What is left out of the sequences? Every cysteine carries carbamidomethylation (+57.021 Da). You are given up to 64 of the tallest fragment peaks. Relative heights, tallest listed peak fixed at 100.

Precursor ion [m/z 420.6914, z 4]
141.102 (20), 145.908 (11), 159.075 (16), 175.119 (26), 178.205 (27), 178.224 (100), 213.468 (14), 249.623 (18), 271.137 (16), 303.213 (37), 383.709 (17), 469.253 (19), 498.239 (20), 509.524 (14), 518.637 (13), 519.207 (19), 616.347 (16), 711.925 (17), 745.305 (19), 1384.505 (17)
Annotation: 175.12 = y1 +R, 498.24 = y4 +HEG, 249.62 = y4(2+), 745.31 = y6 +SC, 519.21 = y8(2+) +YE, 159.08 = b2 +GT
Matches:
- GTLK[GG]EYESCHEGR (confidence 90%)
Chemical formula: C68H106N22O26S
Error: -0.3 ppm
Explained intensity: 26%
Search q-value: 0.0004
From protein: TNF receptor-associated factor 2 (TRAF2, Q12933)
Neutral mass: 1678.736 Da
Residues the ladder does not order: G1-T2, L3-E5, Y6-E7, S8-C9, H10-G12

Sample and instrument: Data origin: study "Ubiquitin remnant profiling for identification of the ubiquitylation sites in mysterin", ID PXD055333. The sample is from Homo sapiens. The sample: strain: HEK293T; material: cells; genotype: mysterin ATPase mutant (K2426A/K2775A) overexpression; extract: K-ε-GG ubiquitin remnant peptide enrichment. The digest was prepared with trypsin. Data were collected with HCD fragmentation on Orbitrap Fusion Lumos.